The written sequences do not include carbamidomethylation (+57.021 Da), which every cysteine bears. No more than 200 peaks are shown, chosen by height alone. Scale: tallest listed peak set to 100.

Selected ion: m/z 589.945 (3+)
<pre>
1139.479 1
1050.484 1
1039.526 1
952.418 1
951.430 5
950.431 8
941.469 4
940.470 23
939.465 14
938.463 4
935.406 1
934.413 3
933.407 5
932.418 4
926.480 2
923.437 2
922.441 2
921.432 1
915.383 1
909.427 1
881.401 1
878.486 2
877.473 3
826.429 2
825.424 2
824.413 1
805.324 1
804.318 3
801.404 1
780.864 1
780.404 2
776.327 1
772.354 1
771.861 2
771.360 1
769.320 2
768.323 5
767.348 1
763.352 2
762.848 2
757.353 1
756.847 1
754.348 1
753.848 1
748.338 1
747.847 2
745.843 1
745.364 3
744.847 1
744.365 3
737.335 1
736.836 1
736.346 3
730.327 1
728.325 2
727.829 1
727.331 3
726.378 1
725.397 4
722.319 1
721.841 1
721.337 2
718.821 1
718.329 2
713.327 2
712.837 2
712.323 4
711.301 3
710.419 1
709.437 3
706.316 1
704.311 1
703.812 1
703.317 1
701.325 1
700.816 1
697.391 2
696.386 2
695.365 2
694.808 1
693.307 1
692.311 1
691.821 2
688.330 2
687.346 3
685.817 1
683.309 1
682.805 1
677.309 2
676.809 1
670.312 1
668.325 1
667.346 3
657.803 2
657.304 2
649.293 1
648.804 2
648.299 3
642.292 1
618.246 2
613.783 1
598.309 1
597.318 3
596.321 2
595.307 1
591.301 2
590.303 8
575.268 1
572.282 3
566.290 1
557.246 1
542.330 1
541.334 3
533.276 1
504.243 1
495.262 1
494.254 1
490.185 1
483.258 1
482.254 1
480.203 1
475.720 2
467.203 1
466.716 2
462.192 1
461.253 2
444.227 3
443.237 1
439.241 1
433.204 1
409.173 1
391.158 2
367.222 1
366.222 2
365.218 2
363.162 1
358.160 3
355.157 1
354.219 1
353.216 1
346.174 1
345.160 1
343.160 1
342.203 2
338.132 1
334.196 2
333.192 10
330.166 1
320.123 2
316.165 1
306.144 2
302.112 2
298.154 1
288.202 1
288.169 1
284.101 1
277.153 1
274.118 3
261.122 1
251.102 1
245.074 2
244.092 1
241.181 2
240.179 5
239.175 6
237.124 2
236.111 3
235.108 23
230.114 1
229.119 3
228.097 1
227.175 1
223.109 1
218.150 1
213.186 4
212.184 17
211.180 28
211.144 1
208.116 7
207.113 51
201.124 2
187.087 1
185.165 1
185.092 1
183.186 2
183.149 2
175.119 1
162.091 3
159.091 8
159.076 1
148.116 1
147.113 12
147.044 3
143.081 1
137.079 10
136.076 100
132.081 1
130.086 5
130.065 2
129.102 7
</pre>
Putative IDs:
1. YAASSYLSLTPEQWK plus an aluminium ion in place of three protons (+23.958 Da), site not determined | strong, 90%
Ions assigned: y1 (147.113) | y2 (333.192) | y3 (461.253) | y5 (711.301) | y11(2+) (688.330) | b2 (235.108) | b3 (306.144) | b5 (480.203) | y1-18 (129.102) | y1-17 (130.086) | y2-17 (316.165) | y3-18 (443.237) | y3-17 (444.227) | b9-18 (938.463) | a2 (207.113) | int(AA) (143.081) | int(AS) (159.076) | int(LS) (201.124) | int(SY-28) (223.109) | int(AAS) (230.114) | int(SY) (251.102) | int(YL) (277.153) | int(SSY-18) (320.123) | int(SSY) (338.132) | int(ASSY) (409.173) | imm Y (136.076) | imm W (159.091) | imm Y isotope (137.079) | y1 isotope (148.116) | a2 isotope (208.116) | b2 isotope (236.111) | y2 isotope (334.196)

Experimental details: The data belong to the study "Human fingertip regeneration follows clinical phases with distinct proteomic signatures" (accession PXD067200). Origin (species): Homo sapiens. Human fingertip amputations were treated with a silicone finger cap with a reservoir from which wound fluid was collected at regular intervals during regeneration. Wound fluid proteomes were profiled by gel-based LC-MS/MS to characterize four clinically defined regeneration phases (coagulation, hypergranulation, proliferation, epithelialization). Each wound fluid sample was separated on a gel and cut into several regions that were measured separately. Conditions of this sample: material: wound fluid; clinical group: fingertip amputation wound; treatment: silicone finger cap. Enzymatic digestion was performed using trypsin. Instrument = Q Exactive HF.